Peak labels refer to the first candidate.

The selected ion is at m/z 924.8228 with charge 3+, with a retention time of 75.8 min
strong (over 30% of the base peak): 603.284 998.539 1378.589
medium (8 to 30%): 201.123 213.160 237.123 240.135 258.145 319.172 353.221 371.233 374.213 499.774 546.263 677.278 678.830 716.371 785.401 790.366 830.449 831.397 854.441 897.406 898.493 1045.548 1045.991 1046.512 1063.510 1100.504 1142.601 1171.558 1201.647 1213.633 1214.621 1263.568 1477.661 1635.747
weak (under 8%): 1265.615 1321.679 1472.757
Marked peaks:
- GVT-H2O internal, 240.135
- GVT internal, 258.145
- y9(2+), 499.774
- b7, 785.401
- y7, 830.449
- b8, 898.493
- y9, 998.539
- b9, 1045.548
- y22-NH3(2+), 1142.601
- b11, 1201.647
- y11, 1213.633
- y14, 1472.757
Best hit: VKEDAELIFVGVTSASQPANSNILNR, probable, 90%
PTMs: none
Elemental formula: C120H198N34O41
Explained intensity: 36%
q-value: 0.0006
Protein's organism: Mus musculus
Order not fixed by the main ion series: V1-L7, V10-G11, T13-A15, S16-Q17, P18-A19, N20-R26

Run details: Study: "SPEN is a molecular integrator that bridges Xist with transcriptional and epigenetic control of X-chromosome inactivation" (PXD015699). Taxon: Mus musculus. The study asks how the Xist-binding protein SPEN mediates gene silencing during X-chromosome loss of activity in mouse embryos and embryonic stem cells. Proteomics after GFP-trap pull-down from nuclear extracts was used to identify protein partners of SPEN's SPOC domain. Sample conditions: material: nuclear extract; extract: GFP-trap immunoprecipitate. The protease here was trypsin. Note that the data were acquired on Q Exactive HF-X with HCD fragmentation.